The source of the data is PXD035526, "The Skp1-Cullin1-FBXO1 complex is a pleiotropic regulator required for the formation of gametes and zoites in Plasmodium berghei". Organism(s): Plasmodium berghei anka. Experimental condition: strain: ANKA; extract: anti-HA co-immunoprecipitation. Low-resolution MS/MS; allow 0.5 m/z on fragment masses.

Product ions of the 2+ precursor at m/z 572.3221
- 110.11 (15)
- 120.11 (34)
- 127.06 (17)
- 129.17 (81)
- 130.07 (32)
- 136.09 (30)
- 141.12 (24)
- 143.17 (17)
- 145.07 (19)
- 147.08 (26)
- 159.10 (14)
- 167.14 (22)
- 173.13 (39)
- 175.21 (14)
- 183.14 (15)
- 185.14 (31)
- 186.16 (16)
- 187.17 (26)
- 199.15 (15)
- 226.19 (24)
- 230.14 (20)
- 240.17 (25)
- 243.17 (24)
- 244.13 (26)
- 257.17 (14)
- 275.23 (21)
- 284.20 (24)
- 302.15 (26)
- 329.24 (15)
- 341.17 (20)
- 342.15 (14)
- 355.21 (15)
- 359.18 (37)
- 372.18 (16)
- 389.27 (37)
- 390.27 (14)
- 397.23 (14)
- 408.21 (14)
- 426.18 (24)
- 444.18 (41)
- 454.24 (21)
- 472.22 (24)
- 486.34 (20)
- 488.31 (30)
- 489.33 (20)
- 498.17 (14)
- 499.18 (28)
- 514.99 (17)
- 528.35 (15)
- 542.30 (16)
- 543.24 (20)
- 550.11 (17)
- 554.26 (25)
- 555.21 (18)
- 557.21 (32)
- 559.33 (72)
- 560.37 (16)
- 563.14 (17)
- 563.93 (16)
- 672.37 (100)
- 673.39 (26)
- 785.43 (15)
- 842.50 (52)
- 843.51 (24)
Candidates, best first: {"N[Deamidated]GEGIIAVNKK": 0.99}
Calculated mass: 1142.6295 Da; Precursor error: +0.1 ppm; Explained intensity: 49%; Bonds covered: 10 of 10; Measured neutral mass: 1142.630 Da; Order not fixed by the main ion series: none
Peak labels:
- 110.11 (15) = ?
- 120.11 (34) = ?
- 127.06 (17) = ?
- 129.17 (81) = y1-H2O
- 130.07 (32) = ?
- 136.09 (30) = ?
- 141.12 (24) = ?
- 143.17 (17) = ?
- 145.07 (19) = a2
- 147.08 (26) = y1
- 159.10 (14) = ?
- 167.14 (22) = ?
- 173.13 (39) = b2
- 175.21 (14) = ?
- 183.14 (15) = ?
- 185.14 (31) = ?
- 186.16 (16) = ?
- 187.17 (26) = ?
- 199.15 (15) = ?
- 226.19 (24) = ?
- 230.14 (20) = ?
- 240.17 (25) = ?
- 243.17 (24) = ?
- 244.13 (26) = ?
- 257.17 (14) = y2-H2O
- 275.23 (21) = y2
- 284.20 (24) = ?
- 302.15 (26) = b3
- 329.24 (15) = ?
- 341.17 (20) = b4-H2O
- 342.15 (14) = ?
- 355.21 (15) = ?
- 359.18 (37) = b4
- 372.18 (16) = y3-NH3
- 389.27 (37) = y3
- 390.27 (14) = y3 iso1
- 397.23 (14) = ?
- 408.21 (14) = ?
- 426.18 (24) = ?
- 444.18 (41) = ?
- 454.24 (21) = b5-H2O
- 472.22 (24) = b5
- 486.34 (20) = y9 2+
- 488.31 (30) = y4
- 489.33 (20) = ?
- 498.17 (14) = ?
- 499.18 (28) = ?
- 514.99 (17) = y10 2+
- 528.35 (15) = ?
- 542.30 (16) = y5-NH3
- 543.24 (20) = ?
- 550.11 (17) = ?
- 554.26 (25) = ?
- 555.21 (18) = ?
- 557.21 (32) = ?
- 559.33 (72) = y5
- 560.37 (16) = y5 iso1
- 563.14 (17) = ?
- 563.93 (16) = ?
- 672.37 (100) = y6
- 673.39 (26) = y6 iso1
- 785.43 (15) = y7
- 842.50 (52) = y8
- 843.51 (24) = y8 iso1